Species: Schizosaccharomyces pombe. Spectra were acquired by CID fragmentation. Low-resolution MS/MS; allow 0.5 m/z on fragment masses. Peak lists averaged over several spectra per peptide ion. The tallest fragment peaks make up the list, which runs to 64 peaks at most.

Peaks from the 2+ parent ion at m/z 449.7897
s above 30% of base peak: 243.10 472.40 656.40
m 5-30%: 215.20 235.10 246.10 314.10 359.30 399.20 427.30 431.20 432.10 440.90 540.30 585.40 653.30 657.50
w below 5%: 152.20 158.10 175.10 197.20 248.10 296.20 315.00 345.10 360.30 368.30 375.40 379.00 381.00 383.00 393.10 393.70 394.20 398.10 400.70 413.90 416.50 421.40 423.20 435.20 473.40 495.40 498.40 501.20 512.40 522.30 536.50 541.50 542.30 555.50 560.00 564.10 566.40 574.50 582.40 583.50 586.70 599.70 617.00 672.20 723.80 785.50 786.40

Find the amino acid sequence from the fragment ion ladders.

Charge 2+ and m/z 449.7897 put the neutral mass of the precursor at 897.565 Da.

y-ion series, C-terminus onward, starting at 19.018 (water plus a proton):
y1 175.10: +156.08 = R
y2 246.10: +71.00 = A
y3 359.30: +113.20 = L/I
y4 472.40: +113.10 = L/I
y5 585.40: +113.00 = L/I
y6 656.40: +71.00 = A
y7 785.50: +129.10 = E
Last y ion to whole peptide (MH+): 113.07 = L/I

From a start of one proton (1.007), the b ions read from the N-terminal end:
b2 243.10: +242.09 = a gap (could be E + L/I, or K/Q + N, in either order)
b3 314.10: +71.00 = A
b4 427.30: +113.20 = L/I
b5 540.30: +113.00 = L/I
b6 653.30: +113.00 = L/I
What is left from the last b ion to MH+ less water: 227.26 = a gap (could be A + R, or K/Q + V, or L/I + N, in either order)

Match = LEALLIAR, mass (calc.) = 897.565 Da. The ladders do not distinguish L from I.

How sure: 99%
Annotated peaks: y1 = 175.10 | y2 = 246.10 | y3 = 359.30 | y4 = 472.40 | y5 = 585.40 | y6 = 656.40 | y7 = 785.50 | b2 = 243.10 | b3 = 314.10 | b4 = 427.30 | b5 = 540.30 | b6 = 653.30 | y1-NH3 = 158.10 | b5-H2O = 522.30 | a2 = 215.20 | a4 = 399.20 | precursor-H2O(2+) = 440.90 | y3 iso1 = 360.30 | y4 iso1 = 473.40 | y6 iso1 = 657.50 | y7 iso1 = 786.40